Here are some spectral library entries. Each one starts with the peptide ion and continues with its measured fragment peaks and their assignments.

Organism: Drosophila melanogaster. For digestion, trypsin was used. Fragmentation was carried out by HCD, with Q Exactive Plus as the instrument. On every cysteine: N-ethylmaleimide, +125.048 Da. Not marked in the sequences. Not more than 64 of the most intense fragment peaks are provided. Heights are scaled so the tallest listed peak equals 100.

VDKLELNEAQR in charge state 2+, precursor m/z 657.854
95.491 5
97.169 11
108.056 5
110.072 5
112.087 3 immonium R-NH3
129.102 100
129.107 3
130.086 5
136.076 6
147.113 10
175.119 17 y1
185.128 4
187.108 7 a2
215.103 9 b2
215.139 11 int. LE-CO
226.119 19
240.135 5
243.134 16 int. LE
244.129 23 int. DK
303.177 7 y2
325.187 11 b3-H2O
343.198 17 b3
356.217 6 int. LEL
357.214 5 int. DKL
374.215 17 y3
385.208 9
387.531 3
428.286 5 a4
438.272 21 b4-H2O
456.282 41 b4
480.249 7
503.258 9 y4
536.793 18
542.296 7 y9-NH3 2+
550.807 77 y9 2+
567.316 3 b5-H2O
585.326 19 b5
599.807 4 y10-NH3 2+
608.321 41 y10 2+
617.300 41 y5
624.825 7
640.334 5
641.847 3
647.821 3
648.850 46 parent-H2O 2+
653.828 13
662.399 4
670.412 4 a6
698.406 7 b6
713.947 5
714.353 4
730.385 52 y6
760.393 4
841.416 9 y7-H2O
859.344 5
859.427 94 y7
864.162 4
887.927 3
888.455 5
958.545 4
959.490 11
972.512 83 y8
1072.576 6
1100.602 7 y9
Match probability: 99%

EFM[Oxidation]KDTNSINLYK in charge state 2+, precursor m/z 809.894
126.055 15
129.103 63 y1-H2O
130.086 19 y1-NH3
136.076 27 immonium Y
138.055 29
144.065 8
147.113 35 y1
168.065 20
175.119 15
186.076 15
204.087 29
212.139 11
228.134 7 int. IN
234.145 22
246.155 9
249.123 15 a2
276.137 16 int. M[Oxidation]K
277.117 13 b2
292.165 7 y2-H2O
310.177 61 y2
339.238 8
406.142 26 b3-H2O
423.260 24 y3
424.152 11 b3
438.305 7
487.299 10
537.302 21 y4
598.321 8 y10 2+
639.837 27 y11-CH4SO 2+
642.305 7
643.847 10
649.264 10 b5-H2O
655.309 7 b11 2+
671.837 29 y11 2+
690.795 10
698.885 19
699.377 10
707.894 90
737.416 15 y6
743.414 7
745.368 16 y12 2+
760.376 11
768.888 69
777.895 100 parent-CH4SO 2+
791.880 8
800.371 11
800.885 99 parent-H2O 2+
842.282 8
851.457 12 y7
951.387 7 b8-H2O
952.511 24 y8
977.471 9
1049.523 7 y9-H2O
1067.538 53 y9
1075.452 7
1076.531 9
1181.637 7
1189.624 8
1195.632 33 y10
1278.666 7 y11-CH4SO
1286.675 13
1309.606 8 b11
1414.780 29
1415.784 33
Match probability: 99%

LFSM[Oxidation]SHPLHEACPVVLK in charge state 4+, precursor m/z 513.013
147.113 63 y1
154.050 16
157.134 25
159.092 12
169.134 20 int. PV-CO
171.077 19
173.129 15
175.119 34
183.150 17 int. PL-CO
185.129 15
187.072 19
197.129 26 int. PV
201.070 17
201.124 17
207.113 19 int. FS-CO
211.144 12 int. PL
215.139 16
233.165 100 a2
235.075 18 int. SM[Oxidation]
235.108 15 int. FS
244.093 22
260.197 38 y2
261.160 19 b2
283.104 15
288.203 14
296.197 19 int. PVV
301.114 21
359.182 15
359.266 18 y3
456.761 18
503.723 17
507.281 40
541.740 17
555.388 37 y5
558.292 17
560.795 20 y9 2+
575.633 32
590.961 17
592.309 18
596.965 64 y15 3+
617.753 16
624.654 17
640.319 16
645.988 64 y16 3+
648.855 16
665.864 47 y11 2+
671.377 24
676.359 12
676.859 13
691.286 20
715.812 22
777.909 30 y13 2+
783.443 23 y6
789.345 15
791.382 22
851.426 13 y14 2+
851.927 17 y14 2+ M+1
854.481 29 y7
894.943 27 y15 2+
899.487 14
956.510 14
983.525 31 y8
1120.586 12 y9
1330.721 14 y11
Match probability: 99%

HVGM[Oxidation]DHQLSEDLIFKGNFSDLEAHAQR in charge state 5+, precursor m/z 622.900
237.135 22 b2
256.141 16 y4 2+
291.659 21 y5 2+
333.146 17
374.215 36 y3
379.172 13
403.206 23
411.171 30 b7 2+
411.721 30
412.723 40 y7 2+
467.714 13 b8 2+
474.243 90
491.581 14 y13 3+
506.794 100
511.273 33 y4
523.278 23
540.937 18
573.311 27
582.312 43 y5
595.298 23
610.102 17 parent-CH4SO 5+
610.301 32 parent-CH4SO 5+ M+1
610.505 21 parent-CH4SO 5+ M+2
610.701 14 parent-CH4SO 5+ M+3
610.963 15
613.323 21
615.995 23 y16 3+
616.338 40
616.629 13
616.665 25
616.961 21
617.574 52
617.825 31
619.500 25 parent-NH3 5+
619.700 15 parent-NH3 5+ M+1
619.900 27 parent-NH3 5+ M+2
633.265 95 b11 2+
665.307 16
672.819 50 y12 2+
675.809 12
687.354 61
689.807 64 b12 2+
711.355 31 y6
719.595 23
719.845 17
726.356 14 y19 3+
736.867 33 y13 2+
744.357 16
746.344 15 b13 2+
763.017 24 b20 3+
764.058 14 y20 3+
769.686 12
784.422 23
810.400 33 y14 2+
824.436 12 y7
829.411 19
844.489 18
850.417 21
904.422 21
1012.583 21
1015.496 16
1017.511 30
1180.573 14
1294.613 16
Match probability: 99%